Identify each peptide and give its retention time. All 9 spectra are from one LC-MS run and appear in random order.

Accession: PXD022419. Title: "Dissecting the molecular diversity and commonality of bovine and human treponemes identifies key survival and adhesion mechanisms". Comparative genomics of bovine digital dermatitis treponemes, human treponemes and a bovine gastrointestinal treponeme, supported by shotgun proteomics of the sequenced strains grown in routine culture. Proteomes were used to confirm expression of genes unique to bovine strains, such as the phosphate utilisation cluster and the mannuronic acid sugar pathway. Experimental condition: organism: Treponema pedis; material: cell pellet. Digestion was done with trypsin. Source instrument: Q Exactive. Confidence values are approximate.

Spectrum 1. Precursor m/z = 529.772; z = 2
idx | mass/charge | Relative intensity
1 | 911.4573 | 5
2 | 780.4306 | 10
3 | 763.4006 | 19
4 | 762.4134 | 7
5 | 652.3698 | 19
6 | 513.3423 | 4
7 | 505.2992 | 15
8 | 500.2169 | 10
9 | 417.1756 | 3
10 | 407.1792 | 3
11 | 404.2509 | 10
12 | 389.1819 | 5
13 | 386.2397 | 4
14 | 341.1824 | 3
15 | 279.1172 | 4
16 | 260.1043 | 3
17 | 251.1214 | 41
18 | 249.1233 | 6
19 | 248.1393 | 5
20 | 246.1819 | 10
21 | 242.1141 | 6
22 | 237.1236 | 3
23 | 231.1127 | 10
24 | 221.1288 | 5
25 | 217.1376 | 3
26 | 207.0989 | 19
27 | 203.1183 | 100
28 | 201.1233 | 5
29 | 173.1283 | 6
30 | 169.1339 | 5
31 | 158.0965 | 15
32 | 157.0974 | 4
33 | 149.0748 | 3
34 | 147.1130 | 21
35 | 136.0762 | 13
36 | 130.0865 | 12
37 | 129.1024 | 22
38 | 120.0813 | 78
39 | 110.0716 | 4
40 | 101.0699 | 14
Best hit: FMQFTGTVK
Match confidence: near certain, 99%
Peaks accounted for:
* 147.1130 = y1
* 246.1819 = y2
* 404.2509 = y4
* 505.2992 = y5
* 652.3698 = y6
* 780.4306 = y7
* 279.1172 = b2
* 407.1792 = b3
* 129.1024 = y1-H2O
* 130.0865 = y1-NH3
* 386.2397 = y4-H2O
* 762.4134 = y7-H2O
* 763.4006 = y7-NH3
* 251.1214 = a2
* 173.1283 = int TV-CO
* 201.1233 = int TV
* 221.1288 = int FT-CO
* 231.1127 = int FT-H2O
* 249.1233 = int FT
* 101.0699 = Q immonium
* 120.0813 = F immonium
Eluted at 40.0 min

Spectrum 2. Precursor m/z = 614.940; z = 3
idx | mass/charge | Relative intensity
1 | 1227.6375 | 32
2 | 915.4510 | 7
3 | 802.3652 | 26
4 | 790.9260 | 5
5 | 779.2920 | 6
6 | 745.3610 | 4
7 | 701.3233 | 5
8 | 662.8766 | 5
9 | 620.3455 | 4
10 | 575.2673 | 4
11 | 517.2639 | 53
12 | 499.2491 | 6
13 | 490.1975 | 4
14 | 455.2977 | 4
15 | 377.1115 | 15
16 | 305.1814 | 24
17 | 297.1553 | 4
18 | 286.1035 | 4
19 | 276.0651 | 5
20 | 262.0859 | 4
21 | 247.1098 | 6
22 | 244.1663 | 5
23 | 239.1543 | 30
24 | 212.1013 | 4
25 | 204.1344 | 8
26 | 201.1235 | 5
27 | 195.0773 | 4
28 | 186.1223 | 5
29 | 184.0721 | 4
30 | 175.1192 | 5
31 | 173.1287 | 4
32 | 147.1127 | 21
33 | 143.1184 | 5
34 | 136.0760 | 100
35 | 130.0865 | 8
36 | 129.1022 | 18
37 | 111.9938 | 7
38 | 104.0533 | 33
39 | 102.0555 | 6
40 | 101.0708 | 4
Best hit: TC(cam)DIGSYMLGNNPDTGK
Match confidence: near certain, 99%
Peaks accounted for:
* 147.1127 = y1
* 204.1344 = y2
* 305.1814 = y3
* 517.2639 = y5
* 802.3652 = y8
* 915.4510 = y9
* 262.0859 = b2
* 377.1115 = b3
* 490.1975 = b4
* 129.1022 = y1-H2O
* 130.0865 = y1-NH3
* 186.1223 = y2-H2O
* 499.2491 = y5-H2O
* 779.2920 = b7-H2O
* 212.1013 = int NP
* 276.0651 = int C(cam)D
* 104.0533 = M immonium
* 136.0760 = Y immonium
Eluted at 46.0 min

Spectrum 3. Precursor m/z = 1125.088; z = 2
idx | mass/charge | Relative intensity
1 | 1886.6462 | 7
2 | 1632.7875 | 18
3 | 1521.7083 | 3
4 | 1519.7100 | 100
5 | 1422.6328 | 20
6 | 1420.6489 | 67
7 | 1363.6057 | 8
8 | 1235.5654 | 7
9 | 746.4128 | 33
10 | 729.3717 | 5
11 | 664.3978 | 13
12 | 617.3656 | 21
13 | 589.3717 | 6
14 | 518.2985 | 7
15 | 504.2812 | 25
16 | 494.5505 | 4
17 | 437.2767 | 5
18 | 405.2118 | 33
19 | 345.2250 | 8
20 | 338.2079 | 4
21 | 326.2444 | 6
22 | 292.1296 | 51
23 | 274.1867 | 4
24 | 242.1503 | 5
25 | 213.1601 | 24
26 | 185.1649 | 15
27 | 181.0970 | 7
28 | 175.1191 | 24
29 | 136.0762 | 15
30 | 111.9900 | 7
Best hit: VIYQLIVGQNEMDTNSVAVR
Match confidence: near certain, 99%
Peaks accounted for:
* 175.1191 = y1
* 274.1867 = y2
* 345.2250 = y3
* 746.4128 = y7
* 1235.5654 = y11
* 1363.6057 = y12
* 1420.6489 = y13
* 1519.7100 = y14
* 1632.7875 = y15
* 213.1601 = b2
* 504.2812 = b4
* 617.3656 = b5
* 185.1649 = a2
* 589.3717 = a5
* 242.1503 = int QL
* 292.1296 = int YQ
* 326.2444 = int LIV
* 405.2118 = int IYQ
* 518.2985 = int IYQL
* 136.0762 = Y immonium
Eluted at 57.8 min

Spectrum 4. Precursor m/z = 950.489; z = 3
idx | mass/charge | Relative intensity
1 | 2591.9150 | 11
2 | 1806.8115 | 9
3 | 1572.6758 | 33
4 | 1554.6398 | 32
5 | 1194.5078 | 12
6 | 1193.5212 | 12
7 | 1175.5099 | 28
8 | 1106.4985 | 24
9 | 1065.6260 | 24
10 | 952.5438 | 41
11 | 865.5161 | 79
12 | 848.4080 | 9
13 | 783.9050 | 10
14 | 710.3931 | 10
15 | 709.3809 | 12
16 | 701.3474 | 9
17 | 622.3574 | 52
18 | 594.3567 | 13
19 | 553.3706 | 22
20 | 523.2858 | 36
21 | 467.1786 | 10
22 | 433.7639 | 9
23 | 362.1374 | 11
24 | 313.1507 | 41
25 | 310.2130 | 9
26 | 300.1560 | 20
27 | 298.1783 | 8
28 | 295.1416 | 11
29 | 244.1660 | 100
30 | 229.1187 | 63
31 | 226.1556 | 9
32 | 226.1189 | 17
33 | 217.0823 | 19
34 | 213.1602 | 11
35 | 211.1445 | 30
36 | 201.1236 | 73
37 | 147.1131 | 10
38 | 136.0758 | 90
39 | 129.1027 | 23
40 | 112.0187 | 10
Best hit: DLASGKEFEESYDTLVLSPGASPLVPK
Match confidence: near certain, 99%
Peaks accounted for:
* 147.1131 = y1
* 244.1660 = y2
* 553.3706 = y5
* 865.5161 = y9
* 952.5438 = y10
* 1065.6260 = y11
* 229.1187 = b2
* 300.1560 = b3
* 701.3474 = b7
* 848.4080 = b8
* 1106.4985 = b10
* 1193.5212 = b11
* 1572.6758 = b14
* 129.1027 = y1-H2O
* 226.1556 = y2-H2O
* 1175.5099 = b11-H2O
* 201.1236 = a2
* 211.1445 = int PL
* 213.1602 = int LV
* 217.0823 = int ES
* 226.1189 = int PGA
* 298.1783 = int LSP
* 310.2130 = int PLV
* 313.1507 = int SPGA
* 467.1786 = int SYDT
* 523.2858 = int PGASPL
* 136.0758 = Y immonium
Eluted at 65.1 min

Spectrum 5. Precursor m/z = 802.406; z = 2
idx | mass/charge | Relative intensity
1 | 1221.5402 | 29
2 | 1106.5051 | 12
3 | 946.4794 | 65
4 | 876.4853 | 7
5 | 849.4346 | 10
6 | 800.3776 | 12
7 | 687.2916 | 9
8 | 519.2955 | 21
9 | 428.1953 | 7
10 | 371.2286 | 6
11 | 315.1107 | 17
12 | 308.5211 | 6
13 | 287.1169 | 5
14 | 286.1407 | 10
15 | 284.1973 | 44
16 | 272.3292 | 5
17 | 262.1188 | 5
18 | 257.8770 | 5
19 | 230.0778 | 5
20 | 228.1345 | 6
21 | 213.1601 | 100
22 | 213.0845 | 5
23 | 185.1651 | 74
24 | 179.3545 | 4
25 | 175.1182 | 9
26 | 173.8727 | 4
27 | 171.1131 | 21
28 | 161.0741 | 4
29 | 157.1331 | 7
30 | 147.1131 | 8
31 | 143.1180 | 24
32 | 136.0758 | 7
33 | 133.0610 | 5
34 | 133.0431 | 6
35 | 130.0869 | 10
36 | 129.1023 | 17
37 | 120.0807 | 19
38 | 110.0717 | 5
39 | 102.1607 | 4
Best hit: IVAVDC(cam)PGC(cam)IMQIK
Match confidence: near certain, 99%
Peaks accounted for:
* 147.1131 = y1
* 519.2955 = y4
* 849.4346 = y7
* 946.4794 = y8
* 1106.5051 = y9
* 1221.5402 = y10
* 213.1601 = b2
* 284.1973 = b3
* 129.1023 = y1-H2O
* 130.0869 = y1-NH3
* 371.2286 = y3-NH3
* 185.1651 = a2
* 143.1180 = int VA-CO
* 171.1131 = int VA
* 286.1407 = int AVD
* 315.1107 = int C(cam)PG
* 428.1953 = int PGC(cam)I
* 687.2916 = int PGC(cam)IMQ
* 133.0431 = C(cam) immonium
Eluted at 49.4 min

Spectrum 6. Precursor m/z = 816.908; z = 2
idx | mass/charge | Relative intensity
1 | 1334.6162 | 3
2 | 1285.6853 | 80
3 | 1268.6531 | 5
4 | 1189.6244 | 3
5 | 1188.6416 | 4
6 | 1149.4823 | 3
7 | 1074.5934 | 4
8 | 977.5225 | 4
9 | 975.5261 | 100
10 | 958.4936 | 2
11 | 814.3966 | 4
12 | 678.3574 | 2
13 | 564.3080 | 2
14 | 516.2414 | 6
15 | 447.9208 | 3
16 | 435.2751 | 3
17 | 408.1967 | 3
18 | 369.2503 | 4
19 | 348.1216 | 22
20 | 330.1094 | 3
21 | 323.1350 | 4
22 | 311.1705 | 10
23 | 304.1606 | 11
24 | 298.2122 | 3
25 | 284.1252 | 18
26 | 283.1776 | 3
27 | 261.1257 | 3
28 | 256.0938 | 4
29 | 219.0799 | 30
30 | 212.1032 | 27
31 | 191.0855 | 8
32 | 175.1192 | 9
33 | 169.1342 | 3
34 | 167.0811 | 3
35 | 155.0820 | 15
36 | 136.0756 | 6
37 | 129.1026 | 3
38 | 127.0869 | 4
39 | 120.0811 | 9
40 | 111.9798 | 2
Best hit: M(ox)AEPNVPTVNEFLR
Match confidence: near certain, 99%
Peaks accounted for:
* 175.1192 = y1
* 435.2751 = y3
* 564.3080 = y4
* 678.3574 = y5
* 975.5261 = y8
* 1074.5934 = y9
* 1188.6416 = y10
* 1285.6853 = y11
* 219.0799 = b2
* 348.1216 = b3
* 958.4936 = y8-NH3
* 1268.6531 = y11-NH3
* 155.0820 = b2-CH4SO
* 284.1252 = b3-CH4SO
* 330.1094 = b3-H2O
* 191.0855 = a2
* 212.1032 = int PN
* 311.1705 = int PNV
* 120.0811 = F immonium
Eluted at 52.6 min

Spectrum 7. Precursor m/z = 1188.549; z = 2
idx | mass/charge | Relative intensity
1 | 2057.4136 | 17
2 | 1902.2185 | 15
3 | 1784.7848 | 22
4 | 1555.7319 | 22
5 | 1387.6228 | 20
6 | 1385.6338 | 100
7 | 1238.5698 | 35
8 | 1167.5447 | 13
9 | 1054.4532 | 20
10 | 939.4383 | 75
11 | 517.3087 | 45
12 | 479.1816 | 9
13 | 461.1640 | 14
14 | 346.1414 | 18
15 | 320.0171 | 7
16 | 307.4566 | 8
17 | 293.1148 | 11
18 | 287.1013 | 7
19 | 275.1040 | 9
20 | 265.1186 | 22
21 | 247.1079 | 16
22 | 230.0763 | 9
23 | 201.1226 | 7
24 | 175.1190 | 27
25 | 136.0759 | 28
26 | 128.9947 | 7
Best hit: EYADINDGIFALDFC(cam)DTAGIR
Match confidence: near certain, 99%
Peaks accounted for:
* 175.1190 = y1
* 517.3087 = y5
* 939.4383 = y8
* 1054.4532 = y9
* 1167.5447 = y10
* 1238.5698 = y11
* 1385.6338 = y12
* 1555.7319 = y14
* 293.1148 = b2
* 479.1816 = b4
* 275.1040 = b2-H2O
* 346.1414 = b3-H2O
* 461.1640 = b4-H2O
* 265.1186 = a2
* 230.0763 = int ND
* 136.0759 = Y immonium
Eluted at 73.8 min

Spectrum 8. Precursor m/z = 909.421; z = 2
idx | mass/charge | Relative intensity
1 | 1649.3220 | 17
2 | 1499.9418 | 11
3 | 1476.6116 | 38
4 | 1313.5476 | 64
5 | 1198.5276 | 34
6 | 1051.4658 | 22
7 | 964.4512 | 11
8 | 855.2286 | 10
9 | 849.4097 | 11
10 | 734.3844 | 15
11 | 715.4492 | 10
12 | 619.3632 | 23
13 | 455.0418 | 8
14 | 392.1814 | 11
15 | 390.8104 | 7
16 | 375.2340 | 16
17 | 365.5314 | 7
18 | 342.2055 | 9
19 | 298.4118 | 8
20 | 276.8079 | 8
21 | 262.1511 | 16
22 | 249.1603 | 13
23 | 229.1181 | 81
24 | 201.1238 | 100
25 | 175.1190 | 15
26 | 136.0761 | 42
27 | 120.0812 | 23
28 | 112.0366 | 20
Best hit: DIIYDFSDDDMILSR
Match confidence: near certain, 99%
Peaks accounted for:
* 175.1190 = y1
* 262.1511 = y2
* 375.2340 = y3
* 619.3632 = y5
* 734.3844 = y6
* 849.4097 = y7
* 964.4512 = y8
* 1051.4658 = y9
* 1198.5276 = y10
* 1313.5476 = y11
* 1476.6116 = y12
* 229.1181 = b2
* 342.2055 = b3
* 201.1238 = a2
* 392.1814 = int IYD
* 120.0812 = F immonium
* 136.0761 = Y immonium
Eluted at 70.7 min

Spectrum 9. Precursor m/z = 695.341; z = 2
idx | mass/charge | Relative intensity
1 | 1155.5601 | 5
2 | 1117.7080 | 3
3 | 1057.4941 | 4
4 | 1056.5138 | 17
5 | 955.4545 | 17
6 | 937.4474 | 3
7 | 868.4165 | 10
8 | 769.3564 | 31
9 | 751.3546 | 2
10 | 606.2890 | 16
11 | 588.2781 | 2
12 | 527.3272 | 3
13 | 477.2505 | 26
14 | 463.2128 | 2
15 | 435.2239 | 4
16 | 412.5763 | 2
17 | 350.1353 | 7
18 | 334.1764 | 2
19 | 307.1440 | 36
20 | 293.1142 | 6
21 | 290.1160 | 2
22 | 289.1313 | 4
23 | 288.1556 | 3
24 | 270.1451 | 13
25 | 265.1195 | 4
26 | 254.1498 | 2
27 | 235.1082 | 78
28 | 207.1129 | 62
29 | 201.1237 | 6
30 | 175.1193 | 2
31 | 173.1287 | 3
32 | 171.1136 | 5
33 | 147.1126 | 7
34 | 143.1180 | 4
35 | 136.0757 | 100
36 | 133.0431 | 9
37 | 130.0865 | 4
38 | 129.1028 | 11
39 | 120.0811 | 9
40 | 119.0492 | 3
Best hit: YAVTSVYEGLC(cam)K
Match confidence: near certain, 99%
Peaks accounted for:
* 147.1126 = y1
* 307.1440 = y2
* 477.2505 = y4
* 606.2890 = y5
* 769.3564 = y6
* 868.4165 = y7
* 955.4545 = y8
* 1056.5138 = y9
* 1155.5601 = y10
* 235.1082 = b2
* 334.1764 = b3
* 435.2239 = b4
* 129.1028 = y1-H2O
* 130.0865 = y1-NH3
* 289.1313 = y2-H2O
* 290.1160 = y2-NH3
* 588.2781 = y5-H2O
* 937.4474 = y8-H2O
* 207.1129 = a2
* 143.1180 = int AV-CO
* 171.1136 = int AV
* 173.1287 = int VT-CO
* 201.1237 = int VT
* 265.1195 = int YE-CO
* 270.1451 = int VTS-H2O
* 288.1556 = int VTS
* 293.1142 = int YE
* 350.1353 = int YEG
* 133.0431 = C(cam) immonium
* 136.0757 = Y immonium
Eluted at 43.6 min